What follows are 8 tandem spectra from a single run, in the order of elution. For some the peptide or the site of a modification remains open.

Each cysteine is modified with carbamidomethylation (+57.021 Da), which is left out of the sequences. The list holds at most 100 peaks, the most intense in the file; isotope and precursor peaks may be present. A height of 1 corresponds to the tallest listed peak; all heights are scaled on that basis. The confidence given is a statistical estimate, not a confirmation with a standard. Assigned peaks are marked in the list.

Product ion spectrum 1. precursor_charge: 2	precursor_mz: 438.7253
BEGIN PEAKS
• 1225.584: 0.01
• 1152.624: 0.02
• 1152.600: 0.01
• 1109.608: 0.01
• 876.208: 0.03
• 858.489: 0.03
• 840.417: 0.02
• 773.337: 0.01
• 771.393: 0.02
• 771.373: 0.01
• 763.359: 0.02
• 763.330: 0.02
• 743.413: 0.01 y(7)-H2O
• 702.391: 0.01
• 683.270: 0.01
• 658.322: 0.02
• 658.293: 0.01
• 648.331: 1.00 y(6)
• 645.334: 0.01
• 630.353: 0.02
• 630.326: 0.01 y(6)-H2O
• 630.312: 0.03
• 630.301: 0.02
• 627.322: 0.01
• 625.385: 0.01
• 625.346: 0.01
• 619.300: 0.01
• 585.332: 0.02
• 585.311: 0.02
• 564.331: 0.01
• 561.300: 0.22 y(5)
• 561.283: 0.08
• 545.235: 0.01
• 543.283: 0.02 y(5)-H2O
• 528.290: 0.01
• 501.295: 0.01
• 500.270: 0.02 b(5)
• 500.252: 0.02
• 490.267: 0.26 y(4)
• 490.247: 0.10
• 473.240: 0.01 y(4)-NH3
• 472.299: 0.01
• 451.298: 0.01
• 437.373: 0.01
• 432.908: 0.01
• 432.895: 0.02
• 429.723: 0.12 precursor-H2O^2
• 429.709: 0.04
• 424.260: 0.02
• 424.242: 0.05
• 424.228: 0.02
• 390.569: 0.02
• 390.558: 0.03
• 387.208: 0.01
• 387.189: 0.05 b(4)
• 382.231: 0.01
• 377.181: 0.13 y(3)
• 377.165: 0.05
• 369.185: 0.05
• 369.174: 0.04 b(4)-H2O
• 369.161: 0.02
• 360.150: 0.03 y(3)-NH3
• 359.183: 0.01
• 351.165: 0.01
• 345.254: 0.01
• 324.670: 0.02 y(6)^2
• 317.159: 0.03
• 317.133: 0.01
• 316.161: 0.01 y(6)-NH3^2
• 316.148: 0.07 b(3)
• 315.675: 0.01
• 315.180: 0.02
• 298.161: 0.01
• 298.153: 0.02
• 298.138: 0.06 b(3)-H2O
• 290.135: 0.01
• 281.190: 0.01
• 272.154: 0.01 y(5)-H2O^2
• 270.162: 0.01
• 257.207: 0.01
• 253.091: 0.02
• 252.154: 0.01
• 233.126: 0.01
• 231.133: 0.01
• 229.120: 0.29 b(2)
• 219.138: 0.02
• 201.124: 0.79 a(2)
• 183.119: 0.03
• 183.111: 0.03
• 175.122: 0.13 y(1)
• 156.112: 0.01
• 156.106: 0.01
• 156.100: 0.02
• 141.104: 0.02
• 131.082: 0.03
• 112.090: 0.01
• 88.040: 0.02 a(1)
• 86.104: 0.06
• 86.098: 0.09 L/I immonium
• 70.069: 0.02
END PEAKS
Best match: DLSALSDR (almost certain)
Protein: UvrABC system protein A (Q8GMI3)
Taxon: Streptomyces globisporus
Precursor neutral mass: 875.436 Da

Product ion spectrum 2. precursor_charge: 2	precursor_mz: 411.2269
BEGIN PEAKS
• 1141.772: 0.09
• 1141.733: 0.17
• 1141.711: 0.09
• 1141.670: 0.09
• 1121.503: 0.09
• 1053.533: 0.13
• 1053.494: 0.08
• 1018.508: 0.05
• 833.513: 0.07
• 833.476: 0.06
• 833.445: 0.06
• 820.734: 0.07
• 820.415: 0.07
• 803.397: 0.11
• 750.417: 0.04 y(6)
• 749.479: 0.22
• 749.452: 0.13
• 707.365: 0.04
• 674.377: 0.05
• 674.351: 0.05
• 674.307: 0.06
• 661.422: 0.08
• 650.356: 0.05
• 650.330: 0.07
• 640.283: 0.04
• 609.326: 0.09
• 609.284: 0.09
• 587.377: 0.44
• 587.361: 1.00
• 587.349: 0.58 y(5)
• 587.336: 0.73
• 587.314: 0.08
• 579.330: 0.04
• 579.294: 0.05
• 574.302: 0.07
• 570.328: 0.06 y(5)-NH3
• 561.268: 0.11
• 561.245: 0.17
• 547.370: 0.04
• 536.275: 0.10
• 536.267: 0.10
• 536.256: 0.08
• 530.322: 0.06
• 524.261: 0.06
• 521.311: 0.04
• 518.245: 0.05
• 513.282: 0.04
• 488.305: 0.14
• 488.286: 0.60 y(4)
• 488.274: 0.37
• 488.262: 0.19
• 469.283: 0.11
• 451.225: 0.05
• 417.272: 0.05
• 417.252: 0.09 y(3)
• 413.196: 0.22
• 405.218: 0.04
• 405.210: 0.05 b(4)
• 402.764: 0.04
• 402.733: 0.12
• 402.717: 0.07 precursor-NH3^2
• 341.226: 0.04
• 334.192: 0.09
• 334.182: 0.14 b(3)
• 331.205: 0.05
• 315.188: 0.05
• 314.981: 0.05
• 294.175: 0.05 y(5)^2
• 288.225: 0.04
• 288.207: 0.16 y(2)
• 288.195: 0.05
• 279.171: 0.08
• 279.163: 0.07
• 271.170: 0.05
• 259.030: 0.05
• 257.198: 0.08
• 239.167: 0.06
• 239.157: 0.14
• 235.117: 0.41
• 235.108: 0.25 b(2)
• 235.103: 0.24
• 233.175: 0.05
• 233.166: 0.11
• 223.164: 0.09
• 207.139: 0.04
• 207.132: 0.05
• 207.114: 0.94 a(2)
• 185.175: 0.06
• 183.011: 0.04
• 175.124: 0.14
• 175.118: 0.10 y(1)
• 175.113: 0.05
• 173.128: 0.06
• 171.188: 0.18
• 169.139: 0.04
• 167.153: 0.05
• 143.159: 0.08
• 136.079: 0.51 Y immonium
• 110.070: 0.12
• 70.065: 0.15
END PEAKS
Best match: AYVAELR (almost certain)
Protein: Aspartyl/glutamyl-tRNA(Asn/Gln) amidotransferase subunit B (gatB, A0ABN8UWN9)
Taxon: Streptomyces globisporus
Precursor neutral mass: 820.439 Da

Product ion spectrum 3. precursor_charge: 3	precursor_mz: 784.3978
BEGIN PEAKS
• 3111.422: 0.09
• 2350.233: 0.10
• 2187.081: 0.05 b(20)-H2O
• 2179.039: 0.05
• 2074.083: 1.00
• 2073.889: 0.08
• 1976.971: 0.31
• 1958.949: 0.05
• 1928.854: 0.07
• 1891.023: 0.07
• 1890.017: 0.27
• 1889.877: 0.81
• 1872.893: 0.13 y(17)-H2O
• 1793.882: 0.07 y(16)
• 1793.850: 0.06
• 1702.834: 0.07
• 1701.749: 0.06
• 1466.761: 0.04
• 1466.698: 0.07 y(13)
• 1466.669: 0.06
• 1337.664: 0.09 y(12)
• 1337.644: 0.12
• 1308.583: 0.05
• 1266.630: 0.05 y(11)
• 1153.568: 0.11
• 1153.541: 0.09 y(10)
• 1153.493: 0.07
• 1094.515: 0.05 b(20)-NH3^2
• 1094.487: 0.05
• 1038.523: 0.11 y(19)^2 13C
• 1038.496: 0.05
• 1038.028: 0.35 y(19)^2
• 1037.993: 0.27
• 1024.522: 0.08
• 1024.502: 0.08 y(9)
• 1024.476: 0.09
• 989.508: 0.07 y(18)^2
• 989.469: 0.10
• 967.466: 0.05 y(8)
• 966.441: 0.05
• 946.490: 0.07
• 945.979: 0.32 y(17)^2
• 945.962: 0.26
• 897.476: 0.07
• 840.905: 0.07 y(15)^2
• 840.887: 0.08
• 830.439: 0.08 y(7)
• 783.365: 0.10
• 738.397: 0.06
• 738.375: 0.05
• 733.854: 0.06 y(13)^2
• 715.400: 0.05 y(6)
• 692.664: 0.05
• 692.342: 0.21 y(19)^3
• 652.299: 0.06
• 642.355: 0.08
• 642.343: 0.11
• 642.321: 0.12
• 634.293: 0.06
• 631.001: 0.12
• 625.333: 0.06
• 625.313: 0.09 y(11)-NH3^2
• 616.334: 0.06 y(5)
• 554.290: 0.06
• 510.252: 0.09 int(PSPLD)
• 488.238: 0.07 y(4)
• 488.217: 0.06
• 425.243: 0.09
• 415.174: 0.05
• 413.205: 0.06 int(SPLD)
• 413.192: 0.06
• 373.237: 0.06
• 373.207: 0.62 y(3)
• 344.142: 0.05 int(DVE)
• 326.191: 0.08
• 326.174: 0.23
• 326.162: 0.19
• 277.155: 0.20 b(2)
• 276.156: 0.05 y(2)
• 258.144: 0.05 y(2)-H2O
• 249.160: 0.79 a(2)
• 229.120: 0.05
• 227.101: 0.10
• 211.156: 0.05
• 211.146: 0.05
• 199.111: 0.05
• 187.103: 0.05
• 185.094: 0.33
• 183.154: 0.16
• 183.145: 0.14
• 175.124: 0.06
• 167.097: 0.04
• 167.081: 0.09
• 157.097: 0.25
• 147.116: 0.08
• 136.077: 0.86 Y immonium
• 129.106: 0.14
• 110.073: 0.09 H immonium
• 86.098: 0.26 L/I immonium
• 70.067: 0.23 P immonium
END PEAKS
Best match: YLPSPLDVEAIEGHDVKDPEK (almost certain)
Protein: Elongation factor G (fusA, A0ABM9GR46)
Taxon: Streptomyces globisporus
Precursor neutral mass: 2350.172 Da

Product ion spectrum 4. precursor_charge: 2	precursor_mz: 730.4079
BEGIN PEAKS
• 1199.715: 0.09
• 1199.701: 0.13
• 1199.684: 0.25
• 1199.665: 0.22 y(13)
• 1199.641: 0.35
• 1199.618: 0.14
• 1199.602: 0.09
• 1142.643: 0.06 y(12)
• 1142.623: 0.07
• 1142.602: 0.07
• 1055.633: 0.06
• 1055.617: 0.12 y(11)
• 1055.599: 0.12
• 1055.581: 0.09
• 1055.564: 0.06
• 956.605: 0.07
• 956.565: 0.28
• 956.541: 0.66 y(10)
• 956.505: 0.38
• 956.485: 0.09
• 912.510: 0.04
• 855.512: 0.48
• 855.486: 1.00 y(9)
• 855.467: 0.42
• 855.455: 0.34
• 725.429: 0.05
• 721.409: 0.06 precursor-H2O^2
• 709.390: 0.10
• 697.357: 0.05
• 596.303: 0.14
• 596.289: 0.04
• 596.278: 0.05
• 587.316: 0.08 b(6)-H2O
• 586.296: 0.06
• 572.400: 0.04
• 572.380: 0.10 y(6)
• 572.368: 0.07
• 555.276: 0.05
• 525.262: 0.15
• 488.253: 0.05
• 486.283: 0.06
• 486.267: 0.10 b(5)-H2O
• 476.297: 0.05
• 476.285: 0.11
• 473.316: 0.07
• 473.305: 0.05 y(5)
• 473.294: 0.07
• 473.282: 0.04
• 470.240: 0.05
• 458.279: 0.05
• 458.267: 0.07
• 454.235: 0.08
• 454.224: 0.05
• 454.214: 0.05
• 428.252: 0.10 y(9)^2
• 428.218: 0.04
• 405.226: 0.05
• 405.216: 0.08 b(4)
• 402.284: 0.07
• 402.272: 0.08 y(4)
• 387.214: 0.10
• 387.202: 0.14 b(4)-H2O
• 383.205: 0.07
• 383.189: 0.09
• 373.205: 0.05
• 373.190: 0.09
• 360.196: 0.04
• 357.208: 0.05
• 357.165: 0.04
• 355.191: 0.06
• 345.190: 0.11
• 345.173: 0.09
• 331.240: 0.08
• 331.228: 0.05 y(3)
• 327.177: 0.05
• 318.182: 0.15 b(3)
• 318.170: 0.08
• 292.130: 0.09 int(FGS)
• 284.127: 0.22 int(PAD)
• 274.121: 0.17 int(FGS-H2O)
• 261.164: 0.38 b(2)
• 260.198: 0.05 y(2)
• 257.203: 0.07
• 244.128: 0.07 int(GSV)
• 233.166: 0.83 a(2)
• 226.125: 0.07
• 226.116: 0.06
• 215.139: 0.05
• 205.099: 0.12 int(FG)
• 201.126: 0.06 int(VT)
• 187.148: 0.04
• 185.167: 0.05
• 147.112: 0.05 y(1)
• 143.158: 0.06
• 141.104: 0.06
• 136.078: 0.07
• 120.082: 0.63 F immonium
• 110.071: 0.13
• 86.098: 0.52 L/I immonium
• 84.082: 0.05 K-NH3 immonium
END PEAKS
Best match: LFGSVTPADVAAAIK (almost certain)
Protein: Large ribosomal subunit protein bL9 (rplI, A0ABN8V769)
Taxon: Streptomyces globisporus
Precursor neutral mass: 1458.801 Da

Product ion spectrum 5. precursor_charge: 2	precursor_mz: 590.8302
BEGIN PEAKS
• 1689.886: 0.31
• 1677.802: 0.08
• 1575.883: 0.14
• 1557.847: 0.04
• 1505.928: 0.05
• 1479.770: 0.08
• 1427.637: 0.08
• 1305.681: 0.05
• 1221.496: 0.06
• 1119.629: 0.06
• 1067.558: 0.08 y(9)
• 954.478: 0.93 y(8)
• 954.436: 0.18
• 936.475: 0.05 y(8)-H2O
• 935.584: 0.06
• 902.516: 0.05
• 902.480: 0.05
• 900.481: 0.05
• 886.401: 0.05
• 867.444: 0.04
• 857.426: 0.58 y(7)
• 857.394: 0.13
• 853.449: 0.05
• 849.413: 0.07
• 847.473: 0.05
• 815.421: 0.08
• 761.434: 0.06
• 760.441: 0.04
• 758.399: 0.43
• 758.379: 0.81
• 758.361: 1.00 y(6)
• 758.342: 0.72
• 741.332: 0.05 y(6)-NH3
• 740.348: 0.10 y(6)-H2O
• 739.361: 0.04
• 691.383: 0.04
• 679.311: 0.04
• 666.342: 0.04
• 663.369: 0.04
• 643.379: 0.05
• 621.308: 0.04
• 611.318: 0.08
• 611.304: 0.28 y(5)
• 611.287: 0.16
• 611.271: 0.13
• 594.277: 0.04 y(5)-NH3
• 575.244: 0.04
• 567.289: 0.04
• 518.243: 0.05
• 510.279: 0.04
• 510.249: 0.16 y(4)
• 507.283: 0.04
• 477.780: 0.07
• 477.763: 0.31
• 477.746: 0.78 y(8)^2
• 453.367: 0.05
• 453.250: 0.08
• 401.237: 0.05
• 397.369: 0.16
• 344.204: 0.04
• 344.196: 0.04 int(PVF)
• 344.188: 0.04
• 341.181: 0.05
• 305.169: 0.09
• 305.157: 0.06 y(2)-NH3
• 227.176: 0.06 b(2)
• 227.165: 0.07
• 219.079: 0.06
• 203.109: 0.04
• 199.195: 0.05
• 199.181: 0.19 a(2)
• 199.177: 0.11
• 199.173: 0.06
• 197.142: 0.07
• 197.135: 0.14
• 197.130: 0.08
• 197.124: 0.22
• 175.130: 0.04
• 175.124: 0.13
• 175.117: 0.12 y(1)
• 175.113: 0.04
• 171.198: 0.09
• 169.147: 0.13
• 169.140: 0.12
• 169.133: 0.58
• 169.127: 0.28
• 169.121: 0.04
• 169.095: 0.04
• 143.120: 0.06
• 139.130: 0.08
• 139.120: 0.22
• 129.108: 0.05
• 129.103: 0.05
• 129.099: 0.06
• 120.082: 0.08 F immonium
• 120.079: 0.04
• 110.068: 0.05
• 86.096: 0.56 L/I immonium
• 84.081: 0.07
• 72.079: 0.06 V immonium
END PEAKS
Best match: LLPVFTGMFR (almost certain)
Protein: 4-hydroxy-tetrahydrodipicolinate synthase (dapA, A0A927GPN6)
Taxon: Streptomyces globisporus
Precursor neutral mass: 1179.646 Da

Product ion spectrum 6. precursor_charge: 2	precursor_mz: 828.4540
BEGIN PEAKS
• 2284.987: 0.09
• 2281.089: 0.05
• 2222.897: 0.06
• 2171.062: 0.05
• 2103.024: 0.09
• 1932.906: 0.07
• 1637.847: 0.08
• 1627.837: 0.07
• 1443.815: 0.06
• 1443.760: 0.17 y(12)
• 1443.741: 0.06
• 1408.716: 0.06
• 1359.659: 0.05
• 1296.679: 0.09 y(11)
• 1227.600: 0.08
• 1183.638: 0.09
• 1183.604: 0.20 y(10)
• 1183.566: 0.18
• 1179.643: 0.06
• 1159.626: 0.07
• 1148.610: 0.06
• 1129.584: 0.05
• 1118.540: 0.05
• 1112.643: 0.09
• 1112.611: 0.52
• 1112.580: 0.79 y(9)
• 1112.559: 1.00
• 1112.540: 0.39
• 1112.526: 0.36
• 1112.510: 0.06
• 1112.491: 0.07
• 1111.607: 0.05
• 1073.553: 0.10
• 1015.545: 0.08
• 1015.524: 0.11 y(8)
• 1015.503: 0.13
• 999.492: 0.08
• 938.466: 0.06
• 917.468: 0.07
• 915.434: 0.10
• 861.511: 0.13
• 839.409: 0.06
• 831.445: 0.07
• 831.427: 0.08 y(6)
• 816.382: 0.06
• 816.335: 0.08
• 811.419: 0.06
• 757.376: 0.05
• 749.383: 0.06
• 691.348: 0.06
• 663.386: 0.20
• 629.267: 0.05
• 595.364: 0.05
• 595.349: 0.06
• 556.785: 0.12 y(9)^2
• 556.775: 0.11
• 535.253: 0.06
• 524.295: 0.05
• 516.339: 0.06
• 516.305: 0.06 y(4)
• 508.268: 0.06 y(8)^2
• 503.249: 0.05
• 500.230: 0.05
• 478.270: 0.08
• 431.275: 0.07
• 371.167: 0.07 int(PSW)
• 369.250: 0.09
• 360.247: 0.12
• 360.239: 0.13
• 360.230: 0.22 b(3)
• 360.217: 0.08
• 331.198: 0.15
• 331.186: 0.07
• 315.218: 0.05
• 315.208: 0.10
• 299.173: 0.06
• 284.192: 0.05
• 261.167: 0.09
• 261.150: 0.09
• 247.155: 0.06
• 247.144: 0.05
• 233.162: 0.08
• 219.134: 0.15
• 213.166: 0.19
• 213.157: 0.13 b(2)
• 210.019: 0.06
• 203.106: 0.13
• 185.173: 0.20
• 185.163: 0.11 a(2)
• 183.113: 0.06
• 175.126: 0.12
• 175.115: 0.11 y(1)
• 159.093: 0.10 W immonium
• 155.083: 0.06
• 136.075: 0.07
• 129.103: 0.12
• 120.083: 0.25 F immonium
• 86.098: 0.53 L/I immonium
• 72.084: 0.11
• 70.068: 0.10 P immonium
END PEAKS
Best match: LVFLAPPSWEELVR (almost certain)
Protein: Guanylate kinase (gmk, A0ABM9H171)
Taxon: Streptomyces globisporus
Precursor neutral mass: 1654.893 Da

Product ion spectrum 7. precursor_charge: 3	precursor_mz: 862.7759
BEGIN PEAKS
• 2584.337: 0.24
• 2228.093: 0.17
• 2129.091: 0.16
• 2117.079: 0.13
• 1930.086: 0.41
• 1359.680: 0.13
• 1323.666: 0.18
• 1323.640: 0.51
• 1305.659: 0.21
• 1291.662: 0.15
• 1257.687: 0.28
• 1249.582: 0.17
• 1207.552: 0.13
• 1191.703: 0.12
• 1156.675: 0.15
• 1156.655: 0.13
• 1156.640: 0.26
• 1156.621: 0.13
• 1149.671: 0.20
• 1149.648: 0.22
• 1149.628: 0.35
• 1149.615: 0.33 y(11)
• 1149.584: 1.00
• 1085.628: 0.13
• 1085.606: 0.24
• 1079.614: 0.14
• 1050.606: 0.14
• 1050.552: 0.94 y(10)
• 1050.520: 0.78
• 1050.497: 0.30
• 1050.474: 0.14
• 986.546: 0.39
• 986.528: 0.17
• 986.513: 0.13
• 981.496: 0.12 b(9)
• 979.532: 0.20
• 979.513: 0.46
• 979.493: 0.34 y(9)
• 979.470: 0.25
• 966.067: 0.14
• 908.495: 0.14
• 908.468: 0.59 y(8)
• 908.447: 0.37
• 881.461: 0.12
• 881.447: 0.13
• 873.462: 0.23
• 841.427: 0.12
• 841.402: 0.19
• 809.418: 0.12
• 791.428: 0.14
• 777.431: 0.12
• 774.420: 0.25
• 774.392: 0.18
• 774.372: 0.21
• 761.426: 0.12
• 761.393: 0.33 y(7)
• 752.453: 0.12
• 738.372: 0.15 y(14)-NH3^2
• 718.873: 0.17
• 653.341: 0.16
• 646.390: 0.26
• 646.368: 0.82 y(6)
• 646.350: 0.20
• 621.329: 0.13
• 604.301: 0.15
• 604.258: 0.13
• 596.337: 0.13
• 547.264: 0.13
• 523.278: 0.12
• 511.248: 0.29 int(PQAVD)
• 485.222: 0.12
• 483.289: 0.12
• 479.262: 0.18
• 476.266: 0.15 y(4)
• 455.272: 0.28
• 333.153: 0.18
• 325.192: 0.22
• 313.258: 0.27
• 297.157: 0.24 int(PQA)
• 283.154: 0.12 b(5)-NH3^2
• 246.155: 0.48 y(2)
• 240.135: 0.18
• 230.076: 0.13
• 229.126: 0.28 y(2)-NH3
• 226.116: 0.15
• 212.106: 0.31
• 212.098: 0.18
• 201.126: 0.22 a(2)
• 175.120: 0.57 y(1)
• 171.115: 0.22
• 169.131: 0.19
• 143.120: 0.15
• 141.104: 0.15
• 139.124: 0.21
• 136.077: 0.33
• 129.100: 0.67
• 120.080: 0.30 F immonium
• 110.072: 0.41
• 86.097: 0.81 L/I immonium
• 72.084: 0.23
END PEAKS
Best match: VEKPQAVDNIDDIVAAFDGIMVAR (about even) or VEKPQAVDNIDNIVAAFDGIMVAR via the M+1 peak (less likely)
The evidence is split between these peptides.
Precursor neutral mass: 2585.306 Da

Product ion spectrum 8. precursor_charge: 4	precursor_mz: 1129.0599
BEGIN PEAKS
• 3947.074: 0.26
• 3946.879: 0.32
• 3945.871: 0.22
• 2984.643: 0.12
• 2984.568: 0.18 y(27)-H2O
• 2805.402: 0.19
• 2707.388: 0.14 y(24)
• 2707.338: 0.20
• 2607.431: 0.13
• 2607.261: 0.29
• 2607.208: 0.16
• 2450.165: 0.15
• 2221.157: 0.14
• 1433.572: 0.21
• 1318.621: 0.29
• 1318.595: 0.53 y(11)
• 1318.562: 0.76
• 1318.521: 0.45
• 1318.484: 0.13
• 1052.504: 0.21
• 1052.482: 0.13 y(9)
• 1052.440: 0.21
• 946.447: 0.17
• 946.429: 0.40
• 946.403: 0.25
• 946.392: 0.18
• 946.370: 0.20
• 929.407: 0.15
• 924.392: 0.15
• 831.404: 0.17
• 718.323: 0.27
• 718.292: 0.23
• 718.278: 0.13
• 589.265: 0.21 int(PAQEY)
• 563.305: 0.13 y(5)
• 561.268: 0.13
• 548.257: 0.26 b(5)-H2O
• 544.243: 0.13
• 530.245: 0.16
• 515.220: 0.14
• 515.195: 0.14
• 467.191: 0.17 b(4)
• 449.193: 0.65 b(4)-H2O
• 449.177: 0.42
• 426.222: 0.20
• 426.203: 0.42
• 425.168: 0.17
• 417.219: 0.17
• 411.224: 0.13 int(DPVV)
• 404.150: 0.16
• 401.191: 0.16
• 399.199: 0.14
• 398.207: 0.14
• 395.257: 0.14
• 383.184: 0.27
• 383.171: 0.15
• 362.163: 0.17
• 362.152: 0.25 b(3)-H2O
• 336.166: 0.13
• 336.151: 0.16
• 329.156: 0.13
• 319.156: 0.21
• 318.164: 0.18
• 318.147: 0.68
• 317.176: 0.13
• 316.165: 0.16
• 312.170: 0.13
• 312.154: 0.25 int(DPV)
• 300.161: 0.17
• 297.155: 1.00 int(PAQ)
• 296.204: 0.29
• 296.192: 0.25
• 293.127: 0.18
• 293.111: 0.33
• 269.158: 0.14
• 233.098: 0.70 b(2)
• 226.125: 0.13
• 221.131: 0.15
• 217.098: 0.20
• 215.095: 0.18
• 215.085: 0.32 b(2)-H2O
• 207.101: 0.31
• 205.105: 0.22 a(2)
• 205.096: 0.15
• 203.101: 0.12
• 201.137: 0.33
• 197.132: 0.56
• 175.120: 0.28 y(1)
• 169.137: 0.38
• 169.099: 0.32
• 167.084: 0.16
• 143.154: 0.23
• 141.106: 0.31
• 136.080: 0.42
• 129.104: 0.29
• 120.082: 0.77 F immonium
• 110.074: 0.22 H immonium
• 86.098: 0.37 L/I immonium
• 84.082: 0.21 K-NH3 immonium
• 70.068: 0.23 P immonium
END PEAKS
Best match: MTFSVPAQEYELDPVVVSALDKLLILHADHEQNCSTSTVR (about even)
Precursor neutral mass: 4512.210 Da

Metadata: Sampled organism(s): Streptomyces globisporus. Mycelium sonicated in ammonium bicarbonate, TCA/acetone precipitation, DTT reduction, iodoacetamide alkylation, trypsin/LysC digestion; microflow C18 LC (90 min gradient) on a TripleTOF 5600, positive ESI, data-dependent acquisition. The sample: material: mycelium; setting: rhizosphere isolate of wild medicinal plants; medium: ISP-4 broth; time: 3 days growth; extract: intracellular proteins, tryptic digest. Proteins were proteolysed with trypsin. The data come from TripleTOF 5600.